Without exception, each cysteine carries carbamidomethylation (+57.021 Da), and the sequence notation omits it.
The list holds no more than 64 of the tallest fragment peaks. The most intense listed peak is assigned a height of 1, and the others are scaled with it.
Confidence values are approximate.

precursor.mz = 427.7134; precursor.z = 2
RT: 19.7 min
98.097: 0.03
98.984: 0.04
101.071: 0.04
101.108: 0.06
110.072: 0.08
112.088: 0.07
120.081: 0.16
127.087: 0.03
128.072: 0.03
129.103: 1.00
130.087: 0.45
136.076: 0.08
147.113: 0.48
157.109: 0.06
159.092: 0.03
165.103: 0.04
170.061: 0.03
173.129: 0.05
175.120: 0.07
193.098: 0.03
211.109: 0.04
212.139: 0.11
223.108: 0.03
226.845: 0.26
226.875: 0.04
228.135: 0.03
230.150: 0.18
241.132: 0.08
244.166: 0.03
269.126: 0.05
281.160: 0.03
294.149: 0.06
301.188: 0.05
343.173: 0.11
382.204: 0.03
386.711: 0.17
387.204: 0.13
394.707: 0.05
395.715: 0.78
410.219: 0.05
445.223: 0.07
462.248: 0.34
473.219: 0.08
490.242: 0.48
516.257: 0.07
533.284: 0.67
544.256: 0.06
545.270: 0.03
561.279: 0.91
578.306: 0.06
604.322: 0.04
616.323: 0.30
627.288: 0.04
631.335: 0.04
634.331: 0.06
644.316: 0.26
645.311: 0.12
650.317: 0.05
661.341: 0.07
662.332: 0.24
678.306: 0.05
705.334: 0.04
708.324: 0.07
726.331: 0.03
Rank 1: REGFAM(ox)K, probability 95%
Molecular formula: C36H59N11O11S; Error: +0.7 ppm; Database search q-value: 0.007; Stretches of unproven order: R1-G3
Interpreted peaks: 101.108 [immonium K], 112.088 [immonium R-NH3], 120.081 [immonium F], 129.103 [y1-H2O], 130.087 [y1-NH3], 147.113 [y1], 230.150 [y2-CH4SO], 269.126 [b2-NH3], 294.149 [y2], 301.188 [y3-CH4SO], 343.173 [b3], 395.715 [p-CH4SO++], 462.248 [a4], 473.219 [b4-NH3], 490.242 [b4], 533.284 [a5], 544.256 [b5-NH3], 561.279 [b5], 644.316 [b6-CH4SO]

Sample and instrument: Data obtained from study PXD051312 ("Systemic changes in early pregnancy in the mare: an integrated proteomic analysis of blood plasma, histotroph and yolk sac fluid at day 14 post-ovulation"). Sample organism: Equus caballus. The study examines systemic proteome changes in early equine pregnancy by comparing blood plasma from pregnant and non-pregnant Thoroughbred mares at day 14 after ovulation. Plasma results were aligned with proteomes of uterine fluid (histotroph) and conceptus yolk sac fluid from 14-day pregnant mares. Recorded for this sample: health: non-pregnant; time: day 14 post-ovulation. Digest: trypsin. Dissociation method: HCD.